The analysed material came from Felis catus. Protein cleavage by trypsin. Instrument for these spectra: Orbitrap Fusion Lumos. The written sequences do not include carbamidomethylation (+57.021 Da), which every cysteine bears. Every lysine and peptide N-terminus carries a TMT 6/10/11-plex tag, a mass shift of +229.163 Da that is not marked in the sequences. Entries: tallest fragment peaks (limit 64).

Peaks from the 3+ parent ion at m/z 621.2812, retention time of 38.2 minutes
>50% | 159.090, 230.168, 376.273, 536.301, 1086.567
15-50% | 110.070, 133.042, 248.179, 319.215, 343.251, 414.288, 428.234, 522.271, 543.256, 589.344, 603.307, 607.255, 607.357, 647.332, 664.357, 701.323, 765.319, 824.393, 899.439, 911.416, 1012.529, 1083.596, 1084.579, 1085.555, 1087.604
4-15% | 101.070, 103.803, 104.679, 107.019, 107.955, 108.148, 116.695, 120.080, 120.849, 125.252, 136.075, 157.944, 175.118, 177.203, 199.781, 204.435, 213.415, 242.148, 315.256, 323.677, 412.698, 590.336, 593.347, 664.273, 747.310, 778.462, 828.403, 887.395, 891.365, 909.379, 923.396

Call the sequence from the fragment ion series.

Given a precursor m/z of 621.2812 and a charge of 3+, the neutral mass equals 1860.822 Da.

y ions read from the C-terminal end; the starting point is water plus a proton (19.018):
y1 376.273: +357.255 = K(+229.16)
y2 536.301: +160.028 = C(+57.02)
y3 664.357: +128.056 = Q
y4 824.393: +160.036 = C(+57.02)
y5 911.416: +87.023 = S
From: last y ion; to: whole peptide (MH+); difference: 950.41 = residues left unassigned

b fragments, read from the N-terminus, starting with one proton (1.007):
b 607.255: +606.248 = residues left unassigned
b 664.273: +57.018 = G
b 765.319: +101.046 = T

From b 765.319, y 911.416 and the neutral mass: 186.10 = W

Partial sequence: [606.248 Da]GTWSCQCK.

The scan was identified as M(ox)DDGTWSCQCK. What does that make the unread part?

(tmt)-M(ox)DD weighs 606.252, for the gap of 606.248.
Whole peptide: calculated 1860.821 Da, measured 1860.822.

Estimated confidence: 0.99
Fragment matches:
101.07	immonium Q
133.04	immonium C(cam)
159.09	immonium W
230.17	whole tag
376.27	y1
412.70	y4(2+)
428.23	b2-CH4SO
536.30	y2
543.26	b3-CH4SO
607.26	b3
647.33	y3-NH3
664.27	b4
664.36	y3
701.32	b5-CH4SO
747.31	b5-H2O
765.32	b5
824.39	y4
911.42	y5